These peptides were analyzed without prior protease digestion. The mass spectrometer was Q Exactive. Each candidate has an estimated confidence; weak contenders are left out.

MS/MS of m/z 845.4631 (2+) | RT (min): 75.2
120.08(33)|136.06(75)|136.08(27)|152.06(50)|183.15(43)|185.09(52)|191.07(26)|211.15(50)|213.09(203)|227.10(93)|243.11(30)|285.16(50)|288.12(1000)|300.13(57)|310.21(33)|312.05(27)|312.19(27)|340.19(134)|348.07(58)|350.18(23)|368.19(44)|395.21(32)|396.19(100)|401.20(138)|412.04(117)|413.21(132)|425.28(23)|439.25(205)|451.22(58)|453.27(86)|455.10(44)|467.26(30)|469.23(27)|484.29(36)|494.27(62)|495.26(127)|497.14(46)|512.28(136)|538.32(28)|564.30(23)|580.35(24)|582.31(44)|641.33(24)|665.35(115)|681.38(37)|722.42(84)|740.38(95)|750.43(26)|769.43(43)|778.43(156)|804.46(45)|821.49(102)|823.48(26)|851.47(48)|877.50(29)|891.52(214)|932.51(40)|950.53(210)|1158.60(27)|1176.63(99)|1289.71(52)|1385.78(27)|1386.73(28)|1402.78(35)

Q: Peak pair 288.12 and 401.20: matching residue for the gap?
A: The step is 113.08; leucine or isoleucine (L/I) has residue mass 113.08 and matches it.

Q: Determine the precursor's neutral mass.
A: Evaluating 2 × (m/z − 1.00728) gives 1688.912 Da.

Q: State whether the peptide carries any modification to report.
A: No.

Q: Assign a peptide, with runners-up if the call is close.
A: QNGIVPIVEPEILPDG
Est. probability: 99%

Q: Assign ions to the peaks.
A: 183.15 -> int. PI-CO, 185.09 -> int. PD-CO, 191.07 -> y2, 211.15 -> int. PI, 213.09 -> int. PD, 227.10 -> int. EP, 243.11 -> b2, 285.16 -> int. NGI, 288.12 -> y3, 300.13 -> b3, 310.21 -> int. IVP, 340.19 -> int. PEI, 395.21 -> b4-H2O, 396.19 -> b4-NH3, 401.20 -> y4, 413.21 -> b4, 439.25 -> int. PIVE, 453.27 -> int. PEIL, 469.23 -> int. EPEI, 484.29 -> a5, 494.27 -> b5-H2O, 495.26 -> b5-NH3, 512.28 -> b5, 665.35 -> int. PIVEPE, 722.42 -> b7, 740.38 -> y7, 804.46 -> b8-NH3, 821.49 -> b8, 932.51 -> b9-H2O, 950.53 -> b9, 1176.63 -> b11, 1289.71 -> b12, 1385.78 -> b13-NH3, 1402.78 -> b13

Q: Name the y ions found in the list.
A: y2, y3, y4 and y7.

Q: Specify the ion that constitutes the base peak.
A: The ion observed at m/z 288.12 is y3. It represents the last 3 residues (PDG), charge 1+.